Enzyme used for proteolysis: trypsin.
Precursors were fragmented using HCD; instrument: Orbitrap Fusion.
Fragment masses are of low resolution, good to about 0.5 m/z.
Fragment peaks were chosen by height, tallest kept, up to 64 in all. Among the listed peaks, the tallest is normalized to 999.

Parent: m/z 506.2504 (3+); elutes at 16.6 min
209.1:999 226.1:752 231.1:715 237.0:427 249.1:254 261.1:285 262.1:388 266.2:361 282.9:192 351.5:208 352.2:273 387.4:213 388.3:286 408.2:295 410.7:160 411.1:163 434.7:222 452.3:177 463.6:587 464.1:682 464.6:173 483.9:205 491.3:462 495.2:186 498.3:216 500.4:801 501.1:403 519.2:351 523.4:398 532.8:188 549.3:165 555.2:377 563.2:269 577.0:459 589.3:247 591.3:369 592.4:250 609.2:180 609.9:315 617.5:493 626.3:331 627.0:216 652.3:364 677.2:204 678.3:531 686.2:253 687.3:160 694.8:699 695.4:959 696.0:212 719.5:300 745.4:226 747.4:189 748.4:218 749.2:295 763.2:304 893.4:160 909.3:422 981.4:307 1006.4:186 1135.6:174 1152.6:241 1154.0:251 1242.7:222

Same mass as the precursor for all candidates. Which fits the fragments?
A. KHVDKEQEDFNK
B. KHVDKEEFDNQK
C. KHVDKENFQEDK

It's A: KHVDKEQEDFNK. Matches (b and y ions) = 14 for A, 9 for B and 9 for C.

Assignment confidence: 99%
Ion assignments: parent-H2O 3+ at 500.4, y11 2+ at 694.8, y9 2+ at 577.0, y7 at 909.3, y4 at 523.4, y4 2+ at 262.1, b9 2+ at 555.2, y5 at 652.3, b2 at 266.2, y8 2+ at 519.2, y10 2+ at 626.3, y3 at 408.2, y2 at 261.1, b2-NH3 at 249.1, y9 at 1152.6